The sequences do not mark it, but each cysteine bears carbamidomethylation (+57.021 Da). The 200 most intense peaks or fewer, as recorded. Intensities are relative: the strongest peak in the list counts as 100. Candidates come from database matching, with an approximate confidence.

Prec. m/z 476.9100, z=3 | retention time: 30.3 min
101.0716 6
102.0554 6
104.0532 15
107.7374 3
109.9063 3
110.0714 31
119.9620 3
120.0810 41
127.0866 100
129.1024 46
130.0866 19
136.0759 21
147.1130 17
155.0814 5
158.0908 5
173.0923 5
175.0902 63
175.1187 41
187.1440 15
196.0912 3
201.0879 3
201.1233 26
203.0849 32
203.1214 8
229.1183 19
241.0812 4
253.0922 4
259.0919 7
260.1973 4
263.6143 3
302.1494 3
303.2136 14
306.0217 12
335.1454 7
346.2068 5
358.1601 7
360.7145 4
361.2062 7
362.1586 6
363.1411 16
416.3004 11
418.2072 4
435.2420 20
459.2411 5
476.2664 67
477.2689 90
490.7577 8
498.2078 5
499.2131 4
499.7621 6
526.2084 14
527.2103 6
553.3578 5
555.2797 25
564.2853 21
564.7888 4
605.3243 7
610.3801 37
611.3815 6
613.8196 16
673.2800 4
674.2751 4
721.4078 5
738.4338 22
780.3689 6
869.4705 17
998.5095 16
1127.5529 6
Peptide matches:
1. AMVEEMQGHLKR (0.99)
Modifications: none
Elemental formula: C59H101N19O18S2
Calculated mass: 1427.7013 Da
Error: +4.8 ppm
Backbone bonds with an ion: 10 of 11
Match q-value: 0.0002
Protein match: Transducin beta-like protein 2 (TBL2, Q9Y4P3)
Order not shown by the fragments: A1-M2
Assignments:
mz,ion
175.1187,y1
303.2136,y2
416.3004,y3
553.3578,y4
610.3801,y5
738.4338,y6
869.4705,y7
435.2420,y7++
998.5095,y8
499.7621,y8++
1127.5529,y9
564.2853,y9++
613.8196,y10++
203.0849,b2
302.1494,b3
158.0908,y1-NH3
721.4078,y6-NH3
361.2062,y6-NH3++
490.7577,y8-H2O++
555.2797,y9-H2O++
673.2800,b6-H2O
498.2078,b9-H2O++
175.0902,a2
201.1233,VE-CO internal
229.1183,VE internal
241.0812,EE-H2O internal
259.0919,EE internal
358.1601,VEE internal
101.0716,imm Q
102.0554,imm E
104.0532,imm M
110.0714,imm H
564.7888,y9++ isotope
611.3815,y5 isotope

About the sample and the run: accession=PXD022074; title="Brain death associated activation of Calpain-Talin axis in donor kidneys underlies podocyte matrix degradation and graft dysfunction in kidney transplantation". Sample origin: Homo sapiens. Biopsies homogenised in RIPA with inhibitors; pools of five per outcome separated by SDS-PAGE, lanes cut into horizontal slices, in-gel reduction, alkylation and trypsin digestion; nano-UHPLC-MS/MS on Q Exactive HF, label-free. Sample details: run type: fraction series; material: kidney cortex biopsy, pooled; fraction: gel slice 15. Protease used: trypsin. Data acquired on Q Exactive HF.